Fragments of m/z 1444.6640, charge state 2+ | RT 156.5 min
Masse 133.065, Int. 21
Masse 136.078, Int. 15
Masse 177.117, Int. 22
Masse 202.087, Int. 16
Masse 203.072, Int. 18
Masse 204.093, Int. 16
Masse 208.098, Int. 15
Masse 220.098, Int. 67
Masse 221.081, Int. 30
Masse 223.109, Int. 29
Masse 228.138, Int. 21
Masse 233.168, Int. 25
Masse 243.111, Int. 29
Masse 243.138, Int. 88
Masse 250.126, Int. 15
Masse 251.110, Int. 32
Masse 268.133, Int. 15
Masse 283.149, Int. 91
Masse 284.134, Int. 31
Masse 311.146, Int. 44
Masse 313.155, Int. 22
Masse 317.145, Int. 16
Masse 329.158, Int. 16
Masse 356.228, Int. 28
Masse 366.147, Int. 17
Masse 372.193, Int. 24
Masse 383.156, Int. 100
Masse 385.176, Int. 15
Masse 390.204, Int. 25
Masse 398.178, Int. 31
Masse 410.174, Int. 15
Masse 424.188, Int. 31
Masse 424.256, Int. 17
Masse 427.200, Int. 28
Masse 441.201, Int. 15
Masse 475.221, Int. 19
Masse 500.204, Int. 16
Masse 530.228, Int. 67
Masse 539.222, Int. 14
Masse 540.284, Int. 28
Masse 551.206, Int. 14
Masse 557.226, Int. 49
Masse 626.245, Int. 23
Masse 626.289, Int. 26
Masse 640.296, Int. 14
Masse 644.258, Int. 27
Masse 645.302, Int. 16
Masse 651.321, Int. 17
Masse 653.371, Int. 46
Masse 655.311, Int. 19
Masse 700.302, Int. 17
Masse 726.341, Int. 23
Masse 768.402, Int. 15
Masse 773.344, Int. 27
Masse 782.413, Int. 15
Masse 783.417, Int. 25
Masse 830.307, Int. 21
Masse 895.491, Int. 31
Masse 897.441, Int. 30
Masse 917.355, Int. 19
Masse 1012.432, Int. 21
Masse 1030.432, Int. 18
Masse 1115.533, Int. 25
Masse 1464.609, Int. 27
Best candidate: GPEGTDSGESLTFADPSQNLIEIFYSN (prob. 90%)
Calculated mass: 2887.3036 Da; Backbone bonds with an ion: 11 of 26; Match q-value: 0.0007; Order taken from the database: G1-E3, G4-D6, G8-E9, T12-D15, P16-I23
Annotated peaks:
Masse 133.065, Int. 21 (y1+)
Masse 136.078, Int. 15 (immonium Y)
Masse 177.117, Int. 22 (?)
Masse 202.087, Int. 16 (y2-H2O+)
Masse 203.072, Int. 18 (y2-NH3+)
Masse 204.093, Int. 16 (?)
Masse 208.098, Int. 15 (?)
Masse 220.098, Int. 67 (y2+)
Masse 221.081, Int. 30 (?)
Masse 223.109, Int. 29 (?)
Masse 228.138, Int. 21 (?)
Masse 233.168, Int. 25 (?)
Masse 243.111, Int. 29 (?)
Masse 243.138, Int. 88 (?)
Masse 250.126, Int. 15 (?)
Masse 251.110, Int. 32 (?)
Masse 268.133, Int. 15 (?)
Masse 283.149, Int. 91 (?)
Masse 284.134, Int. 31 (b3+)
Masse 311.146, Int. 44 (?)
Masse 313.155, Int. 22 (internal PSQ)
Masse 317.145, Int. 16 (?)
Masse 329.158, Int. 16 (?)
Masse 356.228, Int. 28 (?)
Masse 366.147, Int. 17 (y3-NH3+)
Masse 372.193, Int. 24 (internal EIF-H2O)
Masse 383.156, Int. 100 (y3+)
Masse 385.176, Int. 15 (internal PEGT)
Masse 390.204, Int. 25 (internal EIF)
Masse 398.178, Int. 31 (internal FYS)
Masse 410.174, Int. 15 (?)
Masse 424.188, Int. 31 (b5-H2O+)
Masse 424.256, Int. 17 (?)
Masse 427.200, Int. 28 (internal PSQN)
Masse 441.201, Int. 15 (?)
Masse 475.221, Int. 19 (?)
Masse 500.204, Int. 16 (internal PEGTD)
Masse 530.228, Int. 67 (y4+)
Masse 539.222, Int. 14 (b6-H2O+)
Masse 540.284, Int. 28 (internal PSQNL)
Masse 551.206, Int. 14 (?)
Masse 557.226, Int. 49 (b6+)
Masse 626.245, Int. 23 (b7-H2O+)
Masse 626.289, Int. 26 (y5-NH3+)
Masse 640.296, Int. 14 (?)
Masse 644.258, Int. 27 (b7+)
Masse 645.302, Int. 16 (?)
Masse 651.321, Int. 17 (?)
Masse 653.371, Int. 46 (internal PSQNLI)
Masse 655.311, Int. 19 (?)
Masse 700.302, Int. 17 (?)
Masse 726.341, Int. 23 (?)
Masse 768.402, Int. 15 (?)
Masse 773.344, Int. 27 (?)
Masse 782.413, Int. 15 (?)
Masse 783.417, Int. 25 (?)
Masse 830.307, Int. 21 (b9+)
Masse 895.491, Int. 31 (?)
Masse 897.441, Int. 30 (?)
Masse 917.355, Int. 19 (b10+)
Masse 1012.432, Int. 21 (b11-H2O+)
Masse 1030.432, Int. 18 (b11+)
Masse 1115.533, Int. 25 (?)
Masse 1464.609, Int. 27 (b15+)

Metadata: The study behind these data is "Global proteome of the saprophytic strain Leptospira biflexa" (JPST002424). The sample: organism: Leptospira biflexa; strain: serovar Patoc strain Patoc 1 (Paris); fraction: gel section 11. Protein digestion was performed with trypsin. For these measurements the instrument was Q Exactive.